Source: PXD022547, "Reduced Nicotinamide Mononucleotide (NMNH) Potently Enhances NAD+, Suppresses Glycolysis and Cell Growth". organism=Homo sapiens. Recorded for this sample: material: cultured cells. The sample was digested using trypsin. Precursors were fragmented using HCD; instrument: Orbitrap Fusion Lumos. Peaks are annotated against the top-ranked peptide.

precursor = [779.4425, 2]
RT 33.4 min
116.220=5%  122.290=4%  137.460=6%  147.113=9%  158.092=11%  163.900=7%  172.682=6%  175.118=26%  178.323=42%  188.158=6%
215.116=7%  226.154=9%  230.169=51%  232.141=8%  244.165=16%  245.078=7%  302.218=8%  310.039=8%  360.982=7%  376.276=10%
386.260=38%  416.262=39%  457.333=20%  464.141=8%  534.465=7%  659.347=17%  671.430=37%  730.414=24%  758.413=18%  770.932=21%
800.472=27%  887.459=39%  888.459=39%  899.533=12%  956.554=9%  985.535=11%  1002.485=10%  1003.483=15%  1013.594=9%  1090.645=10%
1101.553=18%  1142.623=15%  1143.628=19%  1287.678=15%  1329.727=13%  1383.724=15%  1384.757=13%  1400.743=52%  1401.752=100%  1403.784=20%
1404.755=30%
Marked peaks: 158.092 = y(1)-NH3, 175.118 = y(1), 215.116 = y(2)-NH3, 230.169 = intact tag, 232.141 = y(2), 416.262 = y(4), 457.333 = b(2), 659.347 = y(7), 671.430 = b(4), 758.413 = y(8), 770.932 = prec-NH3 2+, 800.472 = b(5), 887.459 = y(9), 888.459 = y(9) isotope, 899.533 = b(6), 956.554 = b(7), 1002.485 = y(10), 1013.594 = b(8), 1101.553 = y(11), 1142.623 = b(9), 1143.628 = b(9) isotope
Potential peptides:
1) VK(+229.16)VDEVGGEALGR, probability 0.99
Mods: a TMT 6/10/11-plex tag on K2 | Chemical formula: C64[13C]4H117N18[15N]O22 | Calculated mass: 1556.8725 Da | Intensity explained: 47% | Bond coverage: 10 of 12 | Neutral mass: 1556.870 Da | Residues the ladder does not order: V1-K2, A10-L11